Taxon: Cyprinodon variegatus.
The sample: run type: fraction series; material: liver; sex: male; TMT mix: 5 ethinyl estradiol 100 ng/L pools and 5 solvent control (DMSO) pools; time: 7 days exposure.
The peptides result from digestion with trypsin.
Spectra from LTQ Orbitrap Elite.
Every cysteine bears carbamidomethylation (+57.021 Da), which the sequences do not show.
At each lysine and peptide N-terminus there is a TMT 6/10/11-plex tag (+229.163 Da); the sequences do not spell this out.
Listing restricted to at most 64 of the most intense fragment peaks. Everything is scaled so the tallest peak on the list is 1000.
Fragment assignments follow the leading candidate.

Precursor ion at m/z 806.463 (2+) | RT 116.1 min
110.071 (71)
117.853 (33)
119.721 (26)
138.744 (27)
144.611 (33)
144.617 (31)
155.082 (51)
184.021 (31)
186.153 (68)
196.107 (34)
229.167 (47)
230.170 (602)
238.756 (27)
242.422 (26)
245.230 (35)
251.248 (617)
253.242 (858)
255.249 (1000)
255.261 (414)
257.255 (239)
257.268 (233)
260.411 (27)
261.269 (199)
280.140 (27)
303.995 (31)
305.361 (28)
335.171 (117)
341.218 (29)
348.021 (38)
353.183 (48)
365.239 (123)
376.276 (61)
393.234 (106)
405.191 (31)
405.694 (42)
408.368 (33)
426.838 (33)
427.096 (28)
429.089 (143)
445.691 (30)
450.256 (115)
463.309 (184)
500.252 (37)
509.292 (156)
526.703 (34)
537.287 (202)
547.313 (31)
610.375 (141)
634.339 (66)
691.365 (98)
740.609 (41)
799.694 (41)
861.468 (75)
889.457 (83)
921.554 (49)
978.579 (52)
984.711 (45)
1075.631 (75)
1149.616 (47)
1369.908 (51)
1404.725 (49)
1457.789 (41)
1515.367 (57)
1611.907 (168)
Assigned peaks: 376.276 y1+, 463.309 y2+, 610.375 y3+, 921.554 y6+, 978.579 y7+, 1075.631 y8+, 393.234 b1+, 450.256 b2+, 537.287 b3+, 634.339 b4+, 691.365 b5+, 889.457 b7+, 1149.616 b9+, 365.239 a1+, 509.292 a3+, 861.468 a7+, 1611.907 p+, 353.183 PGPT internal, 230.170 intact tag
Suggested sequence: YGSPGPTIFSK (99%)
Mods: only the fixed ones
Chemical formula: C70[13C]8H120N14[15N]2O20
Theoretical neutral mass: 1610.9074 Da
Share of listed intensity explained: 32%
Backbone bonds with an ion: 9 of 10
Precursor neutral mass: 1610.911 Da
Order not shown by the fragments: P6-T7